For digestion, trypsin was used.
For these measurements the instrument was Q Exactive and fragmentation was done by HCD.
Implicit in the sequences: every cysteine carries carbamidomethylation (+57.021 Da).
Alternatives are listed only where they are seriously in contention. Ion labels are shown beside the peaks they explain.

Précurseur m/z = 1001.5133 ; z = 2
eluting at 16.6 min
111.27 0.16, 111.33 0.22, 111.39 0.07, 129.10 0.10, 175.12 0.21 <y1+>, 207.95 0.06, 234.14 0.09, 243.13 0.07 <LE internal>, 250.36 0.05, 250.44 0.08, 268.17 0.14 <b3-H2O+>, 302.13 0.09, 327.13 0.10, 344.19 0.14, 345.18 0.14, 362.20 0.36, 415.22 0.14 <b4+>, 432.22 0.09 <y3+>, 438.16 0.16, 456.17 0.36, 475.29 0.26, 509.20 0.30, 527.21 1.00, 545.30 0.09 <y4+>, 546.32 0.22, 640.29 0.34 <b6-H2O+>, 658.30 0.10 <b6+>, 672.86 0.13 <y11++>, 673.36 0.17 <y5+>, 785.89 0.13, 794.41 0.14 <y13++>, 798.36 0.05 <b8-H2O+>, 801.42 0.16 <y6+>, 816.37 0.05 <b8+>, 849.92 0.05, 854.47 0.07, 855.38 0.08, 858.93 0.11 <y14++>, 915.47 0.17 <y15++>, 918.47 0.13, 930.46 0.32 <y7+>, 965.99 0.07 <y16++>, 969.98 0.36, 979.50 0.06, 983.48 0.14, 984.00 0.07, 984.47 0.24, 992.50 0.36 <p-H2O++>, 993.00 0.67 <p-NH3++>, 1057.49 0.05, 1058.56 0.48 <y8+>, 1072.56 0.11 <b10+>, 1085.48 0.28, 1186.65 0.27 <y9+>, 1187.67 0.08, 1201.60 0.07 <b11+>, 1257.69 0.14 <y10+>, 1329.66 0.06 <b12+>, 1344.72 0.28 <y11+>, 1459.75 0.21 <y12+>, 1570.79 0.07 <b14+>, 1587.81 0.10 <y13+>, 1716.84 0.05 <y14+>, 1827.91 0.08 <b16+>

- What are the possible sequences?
  * ATLEQDSAKKEQQLQER | 0.99

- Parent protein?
  Early endosome antigen 1 (EEA1, Q15075), residues 1085 to 1101.

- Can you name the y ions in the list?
  y1, y3, y4, y5, y6, y7, y8, y9, y10, y11, y12, y13, y14, y15 and y16.